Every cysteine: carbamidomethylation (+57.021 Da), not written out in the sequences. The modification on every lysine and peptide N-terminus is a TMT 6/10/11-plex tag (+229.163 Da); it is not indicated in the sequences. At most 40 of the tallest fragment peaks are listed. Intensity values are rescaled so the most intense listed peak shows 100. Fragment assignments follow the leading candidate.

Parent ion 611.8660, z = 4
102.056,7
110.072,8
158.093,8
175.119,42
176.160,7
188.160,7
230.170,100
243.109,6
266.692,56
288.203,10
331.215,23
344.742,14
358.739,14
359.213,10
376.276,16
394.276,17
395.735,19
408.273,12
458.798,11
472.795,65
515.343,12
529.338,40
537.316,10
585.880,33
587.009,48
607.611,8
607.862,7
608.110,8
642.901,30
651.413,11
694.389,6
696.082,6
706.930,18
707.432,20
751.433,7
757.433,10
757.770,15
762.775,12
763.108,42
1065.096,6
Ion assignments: 175.119 = y1, 266.692 = y2²⁺, 331.215 = y3²⁺, 395.735 = y4²⁺, 694.389 = y9²⁺, 696.082 = y13³⁺, 359.213 = b1, 358.739 = b2²⁺, 408.273 = b3²⁺, 472.795 = b4²⁺, 529.338 = b5²⁺, 585.880 = b6²⁺, 642.901 = b7²⁺, 706.930 = b8²⁺, 158.093 = y1-NH3, 607.611 = precursor-NH3⁴⁺, 243.109 = NQ internal, 102.056 = E immonium, 230.170 = cleaved tag, 607.862 = precursor-NH3⁴⁺ 13C, 608.110 = precursor-NH3⁴⁺ 13C2, 707.432 = b8²⁺ 13C
Assignment: EKVELLNQLEEEKR (0.99)
Chemical formula: C99[13C]12H189N24[15N]3O33; Explained intensity: 67%; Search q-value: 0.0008; From protein: CAP-Gly domain-containing linker protein 1 (Clip1, Q922J3); Organism: Mus musculus; Observed mass: 2443.435 Da

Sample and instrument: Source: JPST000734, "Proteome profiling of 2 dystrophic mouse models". This one is from Mus musculus. The sample: strain: C57BL/6 background; material: tibialis anterior muscle; health: mixed: healthy and Duchenne muscular dystrophy models; time: 16 weeks of age; multiplexed genotypes: wild type, mdx, mdx52 (3 mice each); fraction: IEF fraction 61. The peptides result from digestion with trypsin. Instrument = Q Exactive; fragmentation = HCD.